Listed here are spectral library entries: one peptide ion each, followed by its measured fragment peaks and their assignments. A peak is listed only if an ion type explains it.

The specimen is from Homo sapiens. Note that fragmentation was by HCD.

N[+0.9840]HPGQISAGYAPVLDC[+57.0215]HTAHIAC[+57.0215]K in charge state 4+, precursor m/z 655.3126
[101.072,10%] (immonium Q)
[110.072,24%] (immonium H)
[127.087,13%] (int. PG-CO)
[129.103,19%] (y1-H2O)
[130.087,10%] (y1-NH3)
[136.076,100%] (immonium Y)
[147.113,20%] (y1)
[155.082,19%] (int. PG)
[169.134,28%] (int. PV-CO)
[193.098,13%] (int. GY-CO)
[197.129,24%] (int. PV)
[221.093,10%] (int. GY)
[253.094,18%] (b2)
[283.141,13%] (int. PGQ)
[307.144,21%] (y2)
[378.182,23%] (y3)
[425.241,10%] (int. PVLD)
[432.206,9%] (b9++)
[491.265,9%] (y4)
[507.916,26%] (y13+++)
[535.227,25%] (b5)
[549.250,11%] (b11++)
[648.311,17%] (b6)
[663.310,35%] (y11++)
[712.845,16%] (y12++)
[717.331,11%] (b7-H2O)
[752.368,10%] (b15-H2O++)
[761.370,87%] (b15++)
[796.887,18%] (y14++)
[863.403,45%] (b9)
[1026.467,18%] (b10)
[1097.503,17%] (b11)
Assignment confidence: 0.98